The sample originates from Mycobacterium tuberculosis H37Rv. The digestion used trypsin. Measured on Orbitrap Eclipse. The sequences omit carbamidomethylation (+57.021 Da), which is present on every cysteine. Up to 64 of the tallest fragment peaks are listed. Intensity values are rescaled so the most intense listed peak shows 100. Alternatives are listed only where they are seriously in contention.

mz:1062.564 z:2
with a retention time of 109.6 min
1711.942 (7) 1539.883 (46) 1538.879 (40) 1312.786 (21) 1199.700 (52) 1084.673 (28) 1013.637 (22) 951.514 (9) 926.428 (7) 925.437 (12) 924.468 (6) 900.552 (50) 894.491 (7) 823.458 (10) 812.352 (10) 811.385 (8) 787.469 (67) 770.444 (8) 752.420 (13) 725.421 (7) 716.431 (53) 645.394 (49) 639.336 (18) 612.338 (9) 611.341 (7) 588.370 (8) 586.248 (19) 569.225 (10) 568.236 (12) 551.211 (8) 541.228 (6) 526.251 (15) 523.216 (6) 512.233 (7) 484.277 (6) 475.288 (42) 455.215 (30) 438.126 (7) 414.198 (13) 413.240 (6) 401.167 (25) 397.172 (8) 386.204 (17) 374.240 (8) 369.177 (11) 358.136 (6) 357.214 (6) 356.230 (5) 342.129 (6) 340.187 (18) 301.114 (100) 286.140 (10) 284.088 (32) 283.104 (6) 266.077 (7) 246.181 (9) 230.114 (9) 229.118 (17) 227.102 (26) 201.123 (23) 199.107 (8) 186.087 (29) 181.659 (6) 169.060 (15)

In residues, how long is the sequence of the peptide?
Residue count: 21.

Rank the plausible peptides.
GQDLGDPEIDALLAAGITQVK
ID confidence: near certain, 99%
Next best: none close

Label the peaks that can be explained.
y(2): 246.181
y(3): 374.240
y(4): 475.288
y(5): 588.370
y(6): 645.394
y(7): 716.431
y(8): 787.469
y(9): 900.552
y(10): 1013.637
y(11): 1084.673
y(12): 1199.700
y(13): 1312.786
y(15): 1538.879
b(2): 186.087
b(3): 301.114
b(4): 414.198
b(6): 586.248
y(3)-H2O: 356.230
y(3)-NH3: 357.214
y(8)-NH3: 770.444
b(2)-NH3: 169.060
b(3)-H2O: 283.104
b(3)-NH3: 284.088
b(4)-NH3: 397.172
b(6)-H2O: 568.236
b(6)-NH3: 569.225
a(4): 386.204
int(PE-CO): 199.107
int(DL-CO): 201.123
int(PE): 227.102
int(DL): 229.118
int(TQ): 230.114
int(DLG): 286.140
int(PEI): 340.187
int(DPE): 342.129
int(DLGD): 401.167
int(IDAL): 413.240
int(DPEI): 455.215
int(PEIDA): 526.251
int(PEIDAL): 639.336
y(15) M+1: 1539.883

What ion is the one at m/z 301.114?
You are looking at b(3) at m/z 301.114, which corresponds to the first 3 residues (GQD), charge 1+.

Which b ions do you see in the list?
b2, b3, b4 and b6.

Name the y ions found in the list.
y2, y3, y4, y5, y6, y7, y8, y9, y10, y11, y12, y13 and y15.